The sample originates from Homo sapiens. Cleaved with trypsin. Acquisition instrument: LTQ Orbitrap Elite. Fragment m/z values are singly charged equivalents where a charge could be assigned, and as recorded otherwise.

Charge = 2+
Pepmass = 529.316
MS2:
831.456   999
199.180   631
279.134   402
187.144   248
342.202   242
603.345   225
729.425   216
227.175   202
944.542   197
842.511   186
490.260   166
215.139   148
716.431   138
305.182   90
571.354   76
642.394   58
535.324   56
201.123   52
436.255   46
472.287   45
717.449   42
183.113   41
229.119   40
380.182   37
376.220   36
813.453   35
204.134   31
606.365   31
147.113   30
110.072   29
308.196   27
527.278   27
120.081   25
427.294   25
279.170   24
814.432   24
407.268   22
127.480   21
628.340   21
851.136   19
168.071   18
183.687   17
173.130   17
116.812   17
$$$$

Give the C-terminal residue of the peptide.
Lysine (K).

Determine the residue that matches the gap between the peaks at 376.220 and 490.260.
The step is 114.040; asparagine (N) has residue mass 114.043 and matches it.

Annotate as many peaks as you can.
| m/z | ion |
|---|---|
| 147.113 | y_1 +K |
| 204.134 | y_2 +G |
| 305.182 | y_3 +T |
| 376.220 | y_4 +A |
| 490.260 | y_5 +N |
| 603.345 | y_6 +L |
| 716.431 | y_7 +L |
| 831.456 | y_8 +D |
| 944.542 | y_9 +L |
| 227.175 | b_2 +LL |
| 342.202 | b_3 +D |
| 813.453 | y_8-H2O |
| 814.432 | y_8-NH3 |
| 199.180 | a_2 |
| 201.123 | internal-LD-CO |
| 229.119 | internal-LD |

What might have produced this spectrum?
LLDLLNATGK [confident]

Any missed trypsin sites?
Missed sites: 0.

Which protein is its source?
ATP-dependent RNA helicase DDX3X (DDX3X, O00571), residues 431 to 440.